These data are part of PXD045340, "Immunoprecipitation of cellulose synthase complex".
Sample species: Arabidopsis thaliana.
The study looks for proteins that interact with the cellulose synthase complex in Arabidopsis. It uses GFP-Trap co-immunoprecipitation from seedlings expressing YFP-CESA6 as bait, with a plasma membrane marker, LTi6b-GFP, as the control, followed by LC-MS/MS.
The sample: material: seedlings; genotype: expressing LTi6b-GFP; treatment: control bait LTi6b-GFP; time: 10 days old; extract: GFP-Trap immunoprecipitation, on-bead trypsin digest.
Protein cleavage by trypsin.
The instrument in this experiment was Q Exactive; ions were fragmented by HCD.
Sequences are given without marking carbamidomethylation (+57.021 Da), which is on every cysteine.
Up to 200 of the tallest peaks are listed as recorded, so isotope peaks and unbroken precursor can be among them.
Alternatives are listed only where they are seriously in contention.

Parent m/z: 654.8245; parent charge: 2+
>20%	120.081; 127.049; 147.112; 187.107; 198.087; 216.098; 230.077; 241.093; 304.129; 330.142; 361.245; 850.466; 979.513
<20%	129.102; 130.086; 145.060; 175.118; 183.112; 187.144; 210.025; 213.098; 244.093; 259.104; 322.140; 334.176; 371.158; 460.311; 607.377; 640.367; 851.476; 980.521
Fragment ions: {"147.112": "y1+", "361.245": "y3+", "460.311": "y4+", "607.377": "y5+", "850.466": "y7+", "979.513": "y8+", "145.060": "b1+", "259.104": "b2+", "330.142": "b3+", "129.102": "y1-H2O+", "130.086": "y1-NH3+", "241.093": "b2-H2O+", "216.098": "internal-EN-CO", "244.093": "internal-EN", "120.081": "imm. F", "851.476": "y7+ M+1", "980.521": "y8+ M+1"}
Match: (+43.01)-TNAENEFVTIK (confidence 0.90)
Share of listed intensity explained: 54% | Backbone bonds with an ion: 8 of 10 | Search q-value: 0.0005 | Observed mass: 1307.634 Da